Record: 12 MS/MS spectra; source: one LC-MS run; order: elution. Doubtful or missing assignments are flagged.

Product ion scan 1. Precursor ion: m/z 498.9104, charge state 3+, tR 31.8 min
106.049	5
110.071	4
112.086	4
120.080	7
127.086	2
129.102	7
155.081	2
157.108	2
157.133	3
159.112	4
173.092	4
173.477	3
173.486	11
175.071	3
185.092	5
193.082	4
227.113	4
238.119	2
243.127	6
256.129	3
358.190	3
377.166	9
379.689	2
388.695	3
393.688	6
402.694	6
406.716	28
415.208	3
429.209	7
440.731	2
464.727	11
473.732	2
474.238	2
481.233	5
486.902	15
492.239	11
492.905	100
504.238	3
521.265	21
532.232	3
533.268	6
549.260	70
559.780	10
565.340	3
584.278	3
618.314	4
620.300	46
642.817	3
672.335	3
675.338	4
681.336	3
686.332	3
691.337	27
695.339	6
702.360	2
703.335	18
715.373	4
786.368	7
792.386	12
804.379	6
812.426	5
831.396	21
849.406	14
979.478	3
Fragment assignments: no assignments
Leading candidate: no confident match

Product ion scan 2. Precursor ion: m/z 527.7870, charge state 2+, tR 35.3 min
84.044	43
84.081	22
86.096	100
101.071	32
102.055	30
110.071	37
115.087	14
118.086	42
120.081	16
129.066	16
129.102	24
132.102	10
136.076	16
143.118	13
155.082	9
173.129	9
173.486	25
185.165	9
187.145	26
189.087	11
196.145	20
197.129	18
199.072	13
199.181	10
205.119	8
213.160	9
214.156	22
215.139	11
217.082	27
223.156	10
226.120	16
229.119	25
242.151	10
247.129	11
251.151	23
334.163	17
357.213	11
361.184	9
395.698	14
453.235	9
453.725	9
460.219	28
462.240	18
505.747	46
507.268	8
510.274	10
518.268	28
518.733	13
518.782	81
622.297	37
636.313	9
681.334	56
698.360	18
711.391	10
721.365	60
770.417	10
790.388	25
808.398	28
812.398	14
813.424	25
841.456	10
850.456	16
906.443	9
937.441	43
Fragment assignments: no assignments
Leading candidate: none found

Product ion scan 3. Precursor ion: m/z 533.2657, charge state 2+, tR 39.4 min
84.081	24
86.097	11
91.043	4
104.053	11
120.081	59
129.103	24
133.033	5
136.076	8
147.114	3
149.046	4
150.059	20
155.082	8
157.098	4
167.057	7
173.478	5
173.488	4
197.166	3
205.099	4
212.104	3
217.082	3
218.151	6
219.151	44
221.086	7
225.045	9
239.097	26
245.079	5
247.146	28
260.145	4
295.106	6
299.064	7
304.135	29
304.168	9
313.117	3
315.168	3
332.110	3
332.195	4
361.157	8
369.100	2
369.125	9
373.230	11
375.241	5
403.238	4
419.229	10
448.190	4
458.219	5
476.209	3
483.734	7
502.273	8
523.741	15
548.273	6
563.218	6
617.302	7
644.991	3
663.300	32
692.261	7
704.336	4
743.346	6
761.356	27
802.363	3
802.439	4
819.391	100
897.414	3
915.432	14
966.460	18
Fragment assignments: no assignments
Leading candidate: not identified
A peptide near this m/z would explain some peaks: KMIEDSGPGM [z=2] - y_1 150.06, b_2 260.15, y_3 304.14, y_4 361.16, b_3 373.23, b_4 502.27, y_7 692.26

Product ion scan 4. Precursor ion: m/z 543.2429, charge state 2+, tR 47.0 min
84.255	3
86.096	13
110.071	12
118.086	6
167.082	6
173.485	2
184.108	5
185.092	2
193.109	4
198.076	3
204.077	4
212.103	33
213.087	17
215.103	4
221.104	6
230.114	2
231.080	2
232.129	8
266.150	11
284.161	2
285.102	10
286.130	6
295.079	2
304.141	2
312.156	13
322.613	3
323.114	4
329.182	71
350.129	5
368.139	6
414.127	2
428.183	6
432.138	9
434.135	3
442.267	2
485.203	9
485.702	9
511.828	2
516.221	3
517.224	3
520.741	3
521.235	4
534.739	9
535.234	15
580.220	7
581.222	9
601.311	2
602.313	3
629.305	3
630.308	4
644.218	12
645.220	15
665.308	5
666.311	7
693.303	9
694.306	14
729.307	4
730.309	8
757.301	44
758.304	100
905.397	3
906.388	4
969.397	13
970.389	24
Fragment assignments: no assignments
Leading candidate: no reliable match

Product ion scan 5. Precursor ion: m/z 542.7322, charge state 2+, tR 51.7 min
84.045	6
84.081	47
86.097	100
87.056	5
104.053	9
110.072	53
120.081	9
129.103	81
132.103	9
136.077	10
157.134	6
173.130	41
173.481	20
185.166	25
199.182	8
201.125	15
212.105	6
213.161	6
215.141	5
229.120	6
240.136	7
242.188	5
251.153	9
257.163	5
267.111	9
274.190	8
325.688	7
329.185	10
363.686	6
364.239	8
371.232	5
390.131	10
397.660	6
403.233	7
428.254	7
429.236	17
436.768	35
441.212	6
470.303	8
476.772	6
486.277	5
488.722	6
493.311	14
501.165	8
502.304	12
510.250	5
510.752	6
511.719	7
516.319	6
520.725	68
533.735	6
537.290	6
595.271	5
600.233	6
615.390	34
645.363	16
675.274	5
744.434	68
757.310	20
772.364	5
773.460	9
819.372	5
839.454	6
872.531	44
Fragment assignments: no assignments
Leading candidate: no confident match

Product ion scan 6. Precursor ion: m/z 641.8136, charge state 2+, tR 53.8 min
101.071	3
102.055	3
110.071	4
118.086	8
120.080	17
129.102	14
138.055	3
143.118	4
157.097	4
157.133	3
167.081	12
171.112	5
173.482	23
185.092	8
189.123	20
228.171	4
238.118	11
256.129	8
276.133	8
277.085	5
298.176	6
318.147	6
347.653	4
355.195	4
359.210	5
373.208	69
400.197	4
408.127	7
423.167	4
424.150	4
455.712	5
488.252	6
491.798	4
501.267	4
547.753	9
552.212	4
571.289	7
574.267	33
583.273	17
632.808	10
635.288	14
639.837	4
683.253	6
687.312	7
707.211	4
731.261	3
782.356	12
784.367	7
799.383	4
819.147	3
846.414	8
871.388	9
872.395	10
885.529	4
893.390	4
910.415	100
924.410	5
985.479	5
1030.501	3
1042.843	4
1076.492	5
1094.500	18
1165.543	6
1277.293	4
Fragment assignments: {"immonium Q": 101.07, "immonium E": 102.06, "y_1": 118.09, "immonium F": 120.08, "int PS-CO": 157.10, "int PS-H2O": 167.08, "y_2-H2O": 171.11, "int PS": 185.09, "y_2": 189.12, "b_2": 228.17, "int PSA-H2O": 238.12, "int PSA": 256.13, "int FQ": 276.13, "int EM[Oxidation]": 277.09, "b_5^2+": 318.15, "y_4-H2O": 355.20, "b_3": 359.21, "y_4": 373.21, "int MEM[Oxidation]": 408.13, "int M[Oxidation]FQ": 423.17, "int EM[Oxidation]F": 424.15, "b_7^2+": 455.71, "b_4": 488.25, "y_5": 501.27, "b_9^2+": 547.75, "int EM[Oxidation]FQ": 552.21, "b_5-CH4SO": 571.29, "b_10-H2O^2+": 574.27, "b_10^2+": 583.27, "prec-H2O^2+": 632.81, "b_5": 635.29, "b_6": 782.36, "b_7-CH4SO": 846.41, "b_7-NH3": 893.39, "b_7": 910.42, "y_8": 924.41, "b_9-CH4SO": 1030.50, "b_9-H2O": 1076.49, "b_9": 1094.50, "b_10": 1165.54}
Leading candidate: KVMEM[Oxidation]FQPSAV (prob. 95%)
PTMs: oxidation on M5 | Elemental formula: C56H91N13O17S2 | Explained intensity: 77% | Organism: Homo sapiens | Order taken from the database: K1-V2, P8-S9

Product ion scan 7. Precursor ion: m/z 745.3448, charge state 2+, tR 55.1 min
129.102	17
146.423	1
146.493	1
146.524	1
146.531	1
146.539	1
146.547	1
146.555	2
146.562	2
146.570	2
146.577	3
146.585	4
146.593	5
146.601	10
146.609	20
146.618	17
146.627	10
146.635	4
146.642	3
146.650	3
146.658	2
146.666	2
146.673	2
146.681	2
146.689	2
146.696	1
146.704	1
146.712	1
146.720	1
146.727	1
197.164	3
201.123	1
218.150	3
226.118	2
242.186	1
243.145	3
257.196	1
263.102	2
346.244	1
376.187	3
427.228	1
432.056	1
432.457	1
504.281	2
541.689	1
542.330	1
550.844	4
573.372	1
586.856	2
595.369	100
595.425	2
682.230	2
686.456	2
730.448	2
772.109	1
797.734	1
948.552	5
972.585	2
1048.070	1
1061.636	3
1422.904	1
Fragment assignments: no assignments
Leading candidate: unidentified

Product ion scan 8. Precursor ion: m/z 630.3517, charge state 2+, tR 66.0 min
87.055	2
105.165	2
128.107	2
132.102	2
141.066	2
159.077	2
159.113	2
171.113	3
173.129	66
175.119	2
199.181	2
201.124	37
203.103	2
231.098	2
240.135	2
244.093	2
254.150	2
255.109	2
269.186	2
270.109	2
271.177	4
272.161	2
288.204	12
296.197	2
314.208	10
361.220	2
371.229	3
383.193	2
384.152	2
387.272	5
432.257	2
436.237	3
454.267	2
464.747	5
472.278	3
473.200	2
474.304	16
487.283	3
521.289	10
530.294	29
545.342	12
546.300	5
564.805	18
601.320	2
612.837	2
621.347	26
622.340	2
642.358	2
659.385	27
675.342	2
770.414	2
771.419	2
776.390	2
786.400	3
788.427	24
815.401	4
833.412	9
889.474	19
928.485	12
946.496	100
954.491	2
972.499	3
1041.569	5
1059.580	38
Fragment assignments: no assignments
Leading candidate: unknown

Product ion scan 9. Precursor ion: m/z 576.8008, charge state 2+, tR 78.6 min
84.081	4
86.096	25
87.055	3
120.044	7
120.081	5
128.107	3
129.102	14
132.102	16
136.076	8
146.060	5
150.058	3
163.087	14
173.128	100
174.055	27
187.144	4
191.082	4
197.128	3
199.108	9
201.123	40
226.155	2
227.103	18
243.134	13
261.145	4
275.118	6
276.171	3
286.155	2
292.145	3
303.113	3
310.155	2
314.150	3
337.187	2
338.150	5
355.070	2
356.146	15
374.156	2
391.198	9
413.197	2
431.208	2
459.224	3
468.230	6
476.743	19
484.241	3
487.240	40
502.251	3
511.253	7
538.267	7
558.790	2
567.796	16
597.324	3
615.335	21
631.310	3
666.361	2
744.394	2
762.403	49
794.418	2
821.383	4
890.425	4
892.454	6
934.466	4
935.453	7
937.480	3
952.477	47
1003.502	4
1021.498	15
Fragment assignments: no assignments
Leading candidate: unassigned

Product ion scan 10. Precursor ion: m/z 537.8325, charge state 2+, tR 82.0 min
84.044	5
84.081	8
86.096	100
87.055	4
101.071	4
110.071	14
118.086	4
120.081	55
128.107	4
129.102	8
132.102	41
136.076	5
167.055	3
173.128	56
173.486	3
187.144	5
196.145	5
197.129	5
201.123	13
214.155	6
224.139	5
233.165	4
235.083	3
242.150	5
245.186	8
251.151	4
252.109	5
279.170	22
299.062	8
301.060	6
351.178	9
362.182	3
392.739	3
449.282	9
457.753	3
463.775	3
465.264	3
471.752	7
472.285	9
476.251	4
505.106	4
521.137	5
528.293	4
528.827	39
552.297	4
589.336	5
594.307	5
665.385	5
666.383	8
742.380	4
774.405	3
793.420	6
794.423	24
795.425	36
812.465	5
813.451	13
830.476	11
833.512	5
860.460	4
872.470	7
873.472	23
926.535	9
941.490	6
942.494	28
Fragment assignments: {"immonium E-H2O": 84.04, "immonium K-NH3": 84.08, "immonium L/I": 86.10, "a_1": 101.07, "immonium F": 120.08, "y_1": 132.10, "a_2": 214.16, "b_2-H2O": 224.14, "b_4-H2O^2+": 233.17, "b_2": 242.15, "y_2": 245.19, "b_8-NH3^2+": 463.78, "b_8^2+": 472.29, "int KEAF": 476.25, "prec-H2O^2+": 528.83, "b_6-NH3": 666.38, "b_7-H2O": 812.47, "b_7-NH3": 813.45, "b_7": 830.48, "y_7": 833.51, "b_8-NH3": 926.54}
Leading candidate: QLIKEAFIL (prob. 35%); other (prob. 65%)

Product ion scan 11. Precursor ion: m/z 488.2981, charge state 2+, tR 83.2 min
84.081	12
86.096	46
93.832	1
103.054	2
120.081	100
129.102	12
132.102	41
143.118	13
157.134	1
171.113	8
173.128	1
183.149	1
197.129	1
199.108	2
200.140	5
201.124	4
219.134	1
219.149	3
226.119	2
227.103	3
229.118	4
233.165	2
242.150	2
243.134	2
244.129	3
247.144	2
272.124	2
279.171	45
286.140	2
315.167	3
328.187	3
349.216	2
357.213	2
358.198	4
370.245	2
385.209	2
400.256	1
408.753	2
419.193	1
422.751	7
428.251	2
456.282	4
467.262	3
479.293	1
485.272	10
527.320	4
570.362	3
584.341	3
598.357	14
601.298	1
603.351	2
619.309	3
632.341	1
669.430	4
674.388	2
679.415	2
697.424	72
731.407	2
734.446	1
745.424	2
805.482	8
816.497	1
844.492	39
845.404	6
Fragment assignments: {"immonium L/I": 86.10, "immonium F": 120.08, "y_1": 132.10, "int LG-CO": 143.12, "int LG": 171.11, "int VF-CO": 219.15, "int AGL": 242.15, "int VF": 247.14, "y_2": 279.17, "b_4": 357.21, "a_5": 400.26, "b_5": 428.25, "b_6-H2O": 467.26, "prec-H2O^2+": 479.29, "b_6": 485.27, "a_7": 570.36, "b_7": 598.36, "a_8": 669.43, "b_8-H2O": 679.42, "b_8": 697.42, "y_8-H2O": 745.42, "a_9": 816.50, "b_9": 844.49}
Leading candidate: VLGSAGLVFL (prob. 95%)
PTMs: none | Elemental formula: C47H78N10O12 | Explained intensity: 77% | Organism: Homo sapiens | Order taken from the database: V1-S4

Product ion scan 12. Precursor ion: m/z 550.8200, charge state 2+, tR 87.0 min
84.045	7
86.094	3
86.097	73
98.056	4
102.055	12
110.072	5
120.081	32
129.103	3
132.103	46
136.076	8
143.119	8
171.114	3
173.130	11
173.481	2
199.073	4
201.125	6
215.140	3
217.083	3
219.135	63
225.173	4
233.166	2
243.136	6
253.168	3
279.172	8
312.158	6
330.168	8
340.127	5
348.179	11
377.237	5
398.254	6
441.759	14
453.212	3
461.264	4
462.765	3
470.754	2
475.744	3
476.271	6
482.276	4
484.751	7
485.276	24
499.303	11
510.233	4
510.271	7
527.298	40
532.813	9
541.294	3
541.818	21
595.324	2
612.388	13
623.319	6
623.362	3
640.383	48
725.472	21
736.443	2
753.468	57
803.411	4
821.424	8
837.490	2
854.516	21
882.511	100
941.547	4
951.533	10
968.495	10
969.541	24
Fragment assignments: no assignments
Leading candidate: unidentified

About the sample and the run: Species of origin: Homo sapiens. Recorded for this sample: run type: fraction series; strain: SK-N-MC expressing HLA-A*02:01; material: cells; health: Ewing sarcoma; treatment: interferon gamma; dose: 100 IU/mL; time: 24 h; extract: HLA class I peptides (bb7.2 immunoprecipitation); fraction: 2. Sample preparation did not include digestion with a protease. The mass spectrometer used was Orbitrap Fusion, with HCD as the fragmentation method.